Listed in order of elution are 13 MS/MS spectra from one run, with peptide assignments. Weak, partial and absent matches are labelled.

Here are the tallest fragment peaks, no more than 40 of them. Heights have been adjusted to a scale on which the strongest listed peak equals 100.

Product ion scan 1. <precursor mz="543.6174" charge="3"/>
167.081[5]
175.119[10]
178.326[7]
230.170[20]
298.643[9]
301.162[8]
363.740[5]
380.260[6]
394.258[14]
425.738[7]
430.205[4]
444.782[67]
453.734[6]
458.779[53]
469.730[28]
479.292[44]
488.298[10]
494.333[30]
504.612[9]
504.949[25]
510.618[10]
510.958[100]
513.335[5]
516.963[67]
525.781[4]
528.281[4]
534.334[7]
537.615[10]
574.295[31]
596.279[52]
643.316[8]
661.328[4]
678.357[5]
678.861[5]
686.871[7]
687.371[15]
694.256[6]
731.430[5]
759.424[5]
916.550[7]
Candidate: (tmt)-VK(tmt)SDS(ph)PSSQR - very likely, 85% / none of these - long shot, 15%
Species: Mus musculus
Assigned peaks: 175.119 y1, 230.170 tag ion, 444.782 b4++, 479.292 b5-H3PO4++, 510.958 precursor-H3PO4+++, 528.281 b5++, 537.615 precursor-H2O+++, 574.295 y5, 643.316 y6-H3PO4

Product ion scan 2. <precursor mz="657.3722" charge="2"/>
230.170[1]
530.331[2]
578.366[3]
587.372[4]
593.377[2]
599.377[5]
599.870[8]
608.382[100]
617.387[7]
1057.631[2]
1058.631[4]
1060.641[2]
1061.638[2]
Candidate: (tmt)-GALS(ph)K(tmt)GSR - long shot, 35% / (tmt)-GALSK(tmt)GS(ph)R - long shot, 25% / none of these - toss-up, 40%
The fragments leave the site open.
Assigned peaks (first sequence): 230.170 tag ion, 608.382 precursor-H3PO4++

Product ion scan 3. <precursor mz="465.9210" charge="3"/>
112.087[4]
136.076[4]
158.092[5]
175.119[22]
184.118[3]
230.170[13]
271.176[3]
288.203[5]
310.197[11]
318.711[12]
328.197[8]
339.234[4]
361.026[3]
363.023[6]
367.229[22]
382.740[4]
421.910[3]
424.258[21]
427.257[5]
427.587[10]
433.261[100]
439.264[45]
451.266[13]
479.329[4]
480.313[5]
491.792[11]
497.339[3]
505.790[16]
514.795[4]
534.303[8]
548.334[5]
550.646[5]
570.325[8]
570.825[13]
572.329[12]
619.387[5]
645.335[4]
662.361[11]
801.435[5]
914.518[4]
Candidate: (tmt)-HLRQT(ph)YIR - near certain, 99%
Assigned peaks: 112.087 imm. R-NH3, 136.076 imm. Y, 158.092 y1-NH3, 175.119 y1, 184.118 b1++, 230.170 tag ion, 271.176 y2-NH3, 288.203 y2, 310.197 b3-NH3++, 318.711 b3++, 339.234 a1, 367.229 b1, 382.740 b4++, 424.258 b5-H3PO4++, 433.261 precursor-H3PO4+++, 451.266 y3, 480.313 b2, 505.790 b6-H3PO4++, 534.303 y4-H3PO4, 619.387 b3-NH3, 662.361 y5-H3PO4

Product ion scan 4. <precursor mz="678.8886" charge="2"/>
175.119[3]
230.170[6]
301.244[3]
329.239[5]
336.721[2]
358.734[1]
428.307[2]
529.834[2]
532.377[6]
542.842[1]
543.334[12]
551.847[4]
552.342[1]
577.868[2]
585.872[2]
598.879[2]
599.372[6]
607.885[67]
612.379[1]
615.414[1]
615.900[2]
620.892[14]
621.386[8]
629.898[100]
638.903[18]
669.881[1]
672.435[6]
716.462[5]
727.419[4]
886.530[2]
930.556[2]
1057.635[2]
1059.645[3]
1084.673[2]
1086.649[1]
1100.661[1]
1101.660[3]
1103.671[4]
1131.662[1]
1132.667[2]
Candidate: (tmt)-VVDTT(ph)K(tmt)R - very likely, 85% / (tmt)-VVDT(ph)TK(tmt)R - long shot, 15%
The fragments leave the site open.
Species: Mus musculus
Assigned peaks (first sequence): 175.119 y1, 230.170 tag ion, 301.244 a1, 329.239 b1, 358.734 y4-H3PO4++, 428.307 b2, 532.377 y2, 542.842 b6-H3PO4++, 543.334 b3, 615.414 y3-H3PO4, 629.898 precursor-H3PO4++, 669.881 precursor-H2O++, 716.462 y4-H3PO4, 727.419 b5-H3PO4, 930.556 y6-H3PO4, 1084.673 b6-H3PO4

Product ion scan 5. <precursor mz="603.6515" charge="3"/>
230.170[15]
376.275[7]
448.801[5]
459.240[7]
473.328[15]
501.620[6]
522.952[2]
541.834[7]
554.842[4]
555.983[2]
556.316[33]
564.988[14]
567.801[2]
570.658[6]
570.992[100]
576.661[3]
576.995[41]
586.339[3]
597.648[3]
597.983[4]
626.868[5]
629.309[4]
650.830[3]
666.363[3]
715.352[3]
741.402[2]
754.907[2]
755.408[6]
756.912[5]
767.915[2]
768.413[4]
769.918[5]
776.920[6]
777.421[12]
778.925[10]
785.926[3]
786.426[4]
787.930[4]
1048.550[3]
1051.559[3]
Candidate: (tmt)-NDTS(ph)GEYK(tmt)K(tmt) - likely, 65% / (tmt)-NDT(ph)SGEYK(tmt)K(tmt) - long shot, 30%
The fragments leave the site open.
Assigned peaks (first sequence): 230.170 tag ion, 376.275 y1, 448.801 y3++, 459.240 b2, 541.834 y5++, 570.992 precursor-H3PO4+++, 597.648 precursor-H2O+++, 597.983 precursor-NH3+++, 626.868 y7-H3PO4++, 629.309 b4-H3PO4

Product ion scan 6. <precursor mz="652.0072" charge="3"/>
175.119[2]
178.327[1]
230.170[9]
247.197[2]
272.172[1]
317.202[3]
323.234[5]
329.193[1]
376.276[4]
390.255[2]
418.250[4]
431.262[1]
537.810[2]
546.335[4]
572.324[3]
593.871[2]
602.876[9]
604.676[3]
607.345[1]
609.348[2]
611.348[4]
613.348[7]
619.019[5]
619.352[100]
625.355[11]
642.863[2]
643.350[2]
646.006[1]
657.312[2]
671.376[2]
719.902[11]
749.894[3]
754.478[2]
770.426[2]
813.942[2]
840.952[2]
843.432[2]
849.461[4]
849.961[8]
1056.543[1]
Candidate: (tmt)-STPGPGSSGQGS(ph)LRK(tmt) - toss-up, 40% / (tmt)-STPGPGSS(ph)GQGSLRK(tmt) - long shot, 25% / (tmt)-STPGPGS(ph)SGQGSLRK(tmt) - long shot, 25%
The fragments leave the site open.
Species: Mus musculus
Assigned peaks (first sequence): 230.170 tag ion, 317.202 b1, 323.234 y3++, 376.276 y1, 390.255 a2, 418.250 b2, 572.324 b4, 619.352 precursor-H3PO4+++, 642.863 y11-H3PO4++, 646.006 precursor-H2O+++, 671.376 y12-H3PO4++, 719.902 y13-H3PO4++, 770.426 y14-H3PO4++

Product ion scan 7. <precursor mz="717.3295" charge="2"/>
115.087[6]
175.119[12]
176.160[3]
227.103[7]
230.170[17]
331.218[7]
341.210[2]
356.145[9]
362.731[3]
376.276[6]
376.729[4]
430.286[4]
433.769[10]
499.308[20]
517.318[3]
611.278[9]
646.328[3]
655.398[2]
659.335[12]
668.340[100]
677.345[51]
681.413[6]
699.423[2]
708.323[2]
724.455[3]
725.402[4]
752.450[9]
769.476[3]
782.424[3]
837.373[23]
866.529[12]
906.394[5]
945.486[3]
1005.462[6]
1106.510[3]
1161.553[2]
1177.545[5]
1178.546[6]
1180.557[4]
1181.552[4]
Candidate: (tmt)-TVS(ph)PEGYSER - near certain, 99%
Species: Mus musculus
Assigned peaks: 175.119 y1, 227.103 int(PE), 230.170 tag ion, 331.218 b1, 430.286 b2, 499.308 b3-H3PO4, 611.278 y5, 668.340 precursor-H3PO4++, 708.323 precursor-H2O++, 725.402 b5-H3PO4, 782.424 b6-H3PO4, 837.373 y7, 906.394 y8-H3PO4, 945.486 b7-H3PO4, 1005.462 y9-H3PO4, 1161.553 b9-H3PO4

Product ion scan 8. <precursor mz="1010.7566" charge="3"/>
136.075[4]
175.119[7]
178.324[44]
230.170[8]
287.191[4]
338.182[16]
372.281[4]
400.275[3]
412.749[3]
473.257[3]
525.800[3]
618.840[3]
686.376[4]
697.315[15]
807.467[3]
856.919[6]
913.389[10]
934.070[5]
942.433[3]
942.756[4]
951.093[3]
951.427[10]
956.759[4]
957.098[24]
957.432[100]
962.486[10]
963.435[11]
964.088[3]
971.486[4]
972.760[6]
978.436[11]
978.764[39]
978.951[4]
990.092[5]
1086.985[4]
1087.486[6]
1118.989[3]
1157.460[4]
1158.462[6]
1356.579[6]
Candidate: (tmt)-GLM(ox)AGGRPEGQY(ph)SEDEDTDTEEYR - toss-up, 55% / (tmt)-GLM(ox)AGGRPEGQYS(ph)EDEDTDTEEYR - long shot, 35%
The fragments leave the site open.
Species: Mus musculus
Assigned peaks (first sequence): 136.075 imm. Y, 175.119 y1, 230.170 tag ion, 287.191 b1, 338.182 y2, 372.281 a2, 400.275 b2, 697.315 y5, 913.389 y7, 1157.460 y9, 1158.462 b19-H2O++

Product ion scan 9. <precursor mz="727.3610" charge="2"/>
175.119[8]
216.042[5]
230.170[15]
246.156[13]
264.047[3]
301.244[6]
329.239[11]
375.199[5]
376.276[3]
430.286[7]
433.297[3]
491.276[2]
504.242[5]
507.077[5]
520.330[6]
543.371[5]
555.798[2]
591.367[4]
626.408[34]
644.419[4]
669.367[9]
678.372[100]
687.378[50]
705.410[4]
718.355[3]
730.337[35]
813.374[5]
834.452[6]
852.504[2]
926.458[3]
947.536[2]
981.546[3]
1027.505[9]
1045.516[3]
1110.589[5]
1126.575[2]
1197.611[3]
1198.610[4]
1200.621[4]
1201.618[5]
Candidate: (tmt)-VTLT(ph)PEEEAR - near certain, 99%
Species: Mus musculus
Assigned peaks: 175.119 y1, 230.170 tag ion, 246.156 y2, 301.244 a1, 329.239 b1, 375.199 y3, 430.286 b2, 504.242 y4, 543.371 b3, 626.408 b4-H3PO4, 678.372 precursor-H3PO4++, 718.355 precursor-H2O++, 730.337 y6, 813.374 y7-H3PO4, 852.504 b6-H3PO4, 926.458 y8-H3PO4, 981.546 b7-H3PO4, 1027.505 y9-H3PO4, 1110.589 b8-H3PO4

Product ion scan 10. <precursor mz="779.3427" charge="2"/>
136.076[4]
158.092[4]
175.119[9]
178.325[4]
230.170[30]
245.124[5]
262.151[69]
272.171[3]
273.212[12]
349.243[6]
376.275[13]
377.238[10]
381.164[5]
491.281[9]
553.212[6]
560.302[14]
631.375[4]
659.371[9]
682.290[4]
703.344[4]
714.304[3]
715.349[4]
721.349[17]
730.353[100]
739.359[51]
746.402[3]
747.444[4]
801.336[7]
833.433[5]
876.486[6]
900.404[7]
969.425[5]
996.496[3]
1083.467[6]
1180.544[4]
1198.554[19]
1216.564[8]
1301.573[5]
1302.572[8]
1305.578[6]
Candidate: (tmt)-FNS(ph)VSSYSDSR - near certain, 99%
Species: Mus musculus
Assigned peaks: 136.076 imm. Y, 158.092 y1-NH3, 175.119 y1, 230.170 tag ion, 245.124 y2-NH3, 262.151 y2, 349.243 a1, 377.238 b1, 491.281 b2, 560.302 b3-H3PO4, 659.371 b4-H3PO4, 714.304 y6, 730.353 precursor-H3PO4++, 746.402 b5-H3PO4, 801.336 y7, 833.433 b6-H3PO4, 900.404 y8, 969.425 y9-H3PO4, 996.496 b7-H3PO4, 1083.467 y10-H3PO4, 1198.554 b9-H3PO4

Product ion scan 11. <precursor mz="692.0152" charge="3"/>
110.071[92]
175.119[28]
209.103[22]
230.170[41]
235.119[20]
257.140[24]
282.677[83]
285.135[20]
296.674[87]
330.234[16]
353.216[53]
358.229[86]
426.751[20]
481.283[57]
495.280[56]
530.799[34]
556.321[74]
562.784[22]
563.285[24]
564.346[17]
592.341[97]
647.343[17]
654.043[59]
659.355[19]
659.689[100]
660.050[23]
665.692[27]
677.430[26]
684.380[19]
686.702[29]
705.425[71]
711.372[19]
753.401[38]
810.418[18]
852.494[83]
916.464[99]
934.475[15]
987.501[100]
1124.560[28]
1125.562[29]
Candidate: (tmt)-QPHLFHAYS(ph)QPGVQR - near certain, 99%
Species: Mus musculus
Assigned peaks: 110.071 imm. H, 175.119 y1, 209.103 int(HA), 230.170 tag ion, 235.119 int(PH), 257.140 int(FH-CO), 285.135 int(FH), 296.674 b3++, 330.234 a1, 353.216 b4++, 358.229 b1, 426.751 b5++, 495.280 b6++, 530.799 b7++, 556.321 y5, 562.784 y10-H3PO4++, 563.285 y10-H3PO4++ 13C, 564.346 a3, 592.341 b3, 659.355 precursor-H3PO4+++, 677.430 a4, 684.380 y6, 705.425 b4, 753.401 y7-H3PO4, 852.494 b5, 916.464 y8-H3PO4, 987.501 y9-H3PO4, 1124.560 y10-H3PO4, 1125.562 y10-H3PO4 13C

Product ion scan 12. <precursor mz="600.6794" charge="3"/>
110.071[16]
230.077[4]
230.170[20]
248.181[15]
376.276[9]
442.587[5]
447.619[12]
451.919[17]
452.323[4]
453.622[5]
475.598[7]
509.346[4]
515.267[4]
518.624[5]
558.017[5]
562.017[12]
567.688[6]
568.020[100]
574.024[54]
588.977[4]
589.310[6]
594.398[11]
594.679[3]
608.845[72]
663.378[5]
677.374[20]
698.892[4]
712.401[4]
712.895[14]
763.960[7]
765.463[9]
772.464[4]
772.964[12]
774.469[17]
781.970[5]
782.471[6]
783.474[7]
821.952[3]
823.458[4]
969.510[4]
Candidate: (tmt)-ES(ph)SGLNLGK(tmt)K(tmt) - toss-up, 50% / (tmt)-ESS(ph)GLNLGK(tmt)K(tmt) - toss-up, 45%
The fragments leave the site open.
Species: Mus musculus
Assigned peaks (first sequence): 230.170 tag ion, 376.276 y1, 452.323 y4++, 509.346 y5++, 515.267 b3-H3PO4, 568.020 precursor-H3PO4+++, 594.398 y7++, 594.679 precursor-H2O+++, 712.401 y9-H2O++

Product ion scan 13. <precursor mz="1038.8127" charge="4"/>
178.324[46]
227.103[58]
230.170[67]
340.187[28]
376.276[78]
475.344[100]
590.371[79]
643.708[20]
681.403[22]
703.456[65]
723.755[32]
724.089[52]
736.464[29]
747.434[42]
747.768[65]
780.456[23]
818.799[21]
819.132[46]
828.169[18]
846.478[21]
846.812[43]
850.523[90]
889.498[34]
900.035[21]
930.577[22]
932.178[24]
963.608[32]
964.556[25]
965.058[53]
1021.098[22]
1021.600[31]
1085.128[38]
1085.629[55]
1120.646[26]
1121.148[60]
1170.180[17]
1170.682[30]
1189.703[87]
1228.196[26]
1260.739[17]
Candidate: (tmt)-QGASK(tmt)PSK(tmt)PTEEIQAVDT(ph)QEAPEIFLDVK(tmt) - near certain, 99%
Species: Mus musculus
Assigned peaks: 227.103 int(PE), 230.170 tag ion, 340.187 int(PEI), 376.276 y1, 475.344 y2, 590.371 y3, 703.456 y4, 723.755 b14+++, 724.089 b14+++ 13C, 736.464 b8++, 747.434 b15+++, 747.768 b15+++ 13C, 780.456 b16+++, 818.799 b17+++, 819.132 b17+++ 13C, 850.523 y5, 900.035 b11++, 930.577 b5, 963.608 y6, 964.556 b12++, 965.058 b12++ 13C, 1021.098 b13++, 1021.600 b13++ 13C, 1085.128 b14++, 1085.629 b14++ 13C, 1120.646 b15++, 1121.148 b15++ 13C, 1170.180 b16++, 1170.682 b16++ 13C, 1189.703 y8, 1260.739 y9

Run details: Sample: Mus musculus. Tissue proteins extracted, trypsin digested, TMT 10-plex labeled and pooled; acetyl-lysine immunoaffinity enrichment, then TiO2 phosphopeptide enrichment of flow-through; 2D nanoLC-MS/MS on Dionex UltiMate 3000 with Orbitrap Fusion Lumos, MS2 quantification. Sample details: strain: C57BL/6J; material: quadriceps muscle; extract: TiO2 phosphopeptide enrichment (acetyl-lysine flow-through); sex: male; mixed groups: young, aged, aged + Corylin, pooled reference. Protease used: trypsin. The measurements were made on Orbitrap Fusion Lumos.